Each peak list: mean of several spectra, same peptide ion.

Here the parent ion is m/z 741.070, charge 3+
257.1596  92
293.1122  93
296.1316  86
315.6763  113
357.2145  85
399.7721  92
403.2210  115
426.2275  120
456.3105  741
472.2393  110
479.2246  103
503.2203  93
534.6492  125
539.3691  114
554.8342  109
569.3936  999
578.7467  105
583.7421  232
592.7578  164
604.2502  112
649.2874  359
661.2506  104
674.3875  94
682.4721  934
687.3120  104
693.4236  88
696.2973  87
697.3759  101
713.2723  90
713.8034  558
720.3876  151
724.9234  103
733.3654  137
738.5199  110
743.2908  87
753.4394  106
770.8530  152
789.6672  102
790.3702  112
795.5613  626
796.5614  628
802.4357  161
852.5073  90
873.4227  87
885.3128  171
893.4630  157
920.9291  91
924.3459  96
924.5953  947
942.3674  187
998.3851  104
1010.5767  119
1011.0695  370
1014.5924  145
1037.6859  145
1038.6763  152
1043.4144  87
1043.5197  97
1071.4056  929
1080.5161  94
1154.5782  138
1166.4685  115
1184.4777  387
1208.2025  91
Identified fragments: 456.3105 y4, 569.3936 y5 +L, 682.4721 y6 +L, 795.5613 y7 +L, 924.5953 y8 +E, 1037.6859 y9 +L, 942.3674 b9, 1071.4056 b10 +E, 1184.4777 b11 +L, 592.7578 b11++, 649.2874 b12++ +L, 713.8034 b13++ +E, 924.3459 b9-H2O, 1166.4685 b11-H2O, 583.7421 b11-H2O++, 1043.4144 a10, 796.5614 y7 isotope, 1038.6763 y9 isotope
Proposed peptide: SVSEHGDTEELLELLLPVLK (confidence 90%)
Modified residues: none | Molecular formula: C99H165N23O34 | Bond coverage: 8 of 19 | Order not shown by the fragments: S1-E9, P17-K20

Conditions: Species sampled: Zea mays. MS2 fragmentation method: CID.